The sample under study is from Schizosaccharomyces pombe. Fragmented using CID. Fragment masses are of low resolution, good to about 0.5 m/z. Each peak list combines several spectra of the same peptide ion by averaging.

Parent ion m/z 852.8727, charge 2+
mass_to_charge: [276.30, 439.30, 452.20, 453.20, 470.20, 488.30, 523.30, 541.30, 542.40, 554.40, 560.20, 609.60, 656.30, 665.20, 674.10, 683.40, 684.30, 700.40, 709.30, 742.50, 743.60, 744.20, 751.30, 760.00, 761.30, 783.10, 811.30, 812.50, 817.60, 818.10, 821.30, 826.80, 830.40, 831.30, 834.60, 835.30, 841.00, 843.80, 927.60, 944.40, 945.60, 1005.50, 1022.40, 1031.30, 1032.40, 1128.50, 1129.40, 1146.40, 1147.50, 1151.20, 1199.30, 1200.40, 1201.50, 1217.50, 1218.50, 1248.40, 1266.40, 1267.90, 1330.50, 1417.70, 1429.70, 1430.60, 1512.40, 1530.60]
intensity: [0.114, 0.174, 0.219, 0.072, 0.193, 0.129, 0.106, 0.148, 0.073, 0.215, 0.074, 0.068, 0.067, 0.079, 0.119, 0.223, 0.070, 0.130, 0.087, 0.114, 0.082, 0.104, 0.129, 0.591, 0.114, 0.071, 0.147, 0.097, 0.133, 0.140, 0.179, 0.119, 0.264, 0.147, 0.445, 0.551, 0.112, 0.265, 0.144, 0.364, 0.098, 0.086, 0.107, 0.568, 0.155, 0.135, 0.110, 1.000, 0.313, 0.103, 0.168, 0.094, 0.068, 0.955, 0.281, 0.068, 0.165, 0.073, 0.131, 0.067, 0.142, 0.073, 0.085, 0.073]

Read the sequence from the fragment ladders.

At charge 2+, a precursor m/z of 852.8727 gives a neutral mass of 1703.731 Da.

Series: y; read from: C-terminus; start: water plus a proton (19.018):
y2 276.30: +257.28 = a gap (could be A + W, or E + K/Q, or R + T, in either order)
y3 439.30: +163.00 = Y
y4 554.40: +115.10 = D
y5 683.40: +129.00 = E
y6 830.40: +147.00 = tentatively F, or M(+15.99)
y7 944.40: +114.00 = N
y8 1031.30: +86.90 = S
y9 1146.40: +115.10 = D
y10 1217.50: +71.10 = A
y11 1330.50: +113.00 = L/I
y12 1417.70: +87.20 = S
MH+ exceeds the last y ion by 287.04, corresponding to a gap (could be M + R, or T + W, in either order)

b ladder, starting at 1.007 for a proton, read from the N-terminus:
b(n) 488.30: +487.29 = a gap (residues unknown)
b(n) 761.30: +273.00 = a gap (could be S + W, in either order)
b(n) 1022.40: +261.10 = a gap (could be F + N, or M(+15.99) + N, in either order)
b(n) 1266.40: +244.00 = a gap (could be D + E, or F + P, or L/I + M, or M(+15.99) + P, in either order)
b(n) 1429.70: +163.30 = Y
b(n) 1530.60: +100.90 = T
MH+ less water exceeds the last b ion by 156.13, corresponding to R

Reading, N- to C-terminus: [gap 287.04]SLADSN[gap 147.00]EDYTR (unresolved stretches are given as masses). Each L may be isoleucine.

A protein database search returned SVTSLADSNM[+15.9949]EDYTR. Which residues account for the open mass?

Gap 287.04 -> SVT (287.148)
Gap 147.00 -> M[+15.9949] (147.035)
Whole peptide: calculated 1703.731 Da, measured 1703.731.

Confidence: 0.99
Assigned peaks:
276.30  y(2)
439.30  y(3)
554.40  y(4)
683.40  y(5)
830.40  y(6)
944.40  y(7)
1031.30  y(8)
1146.40  y(9)
1217.50  y(10)
609.60  y(10)++
1330.50  y(11)
1417.70  y(12)
709.30  y(12)++
760.00  y(13)++
488.30  b(5)
761.30  b(8)
1022.40  b(10)
1266.40  b(12)
1429.70  b(13)
1530.60  b(14)
665.20  y(5)-H2O
1128.50  y(9)-H2O
470.20  b(5)-H2O
541.30  b(6)-H2O
656.30  b(7)-H2O
1005.50  b(10)-NH3
1248.40  b(12)-H2O
843.80  parent-H2O++
684.30  y(5) isotope
831.30  y(6) isotope
945.60  y(7) isotope
1032.40  y(8) isotope
1129.40  y(9)-H2O isotope
1147.50  y(9) isotope
1218.50  y(10) isotope
1430.60  b(13) isotope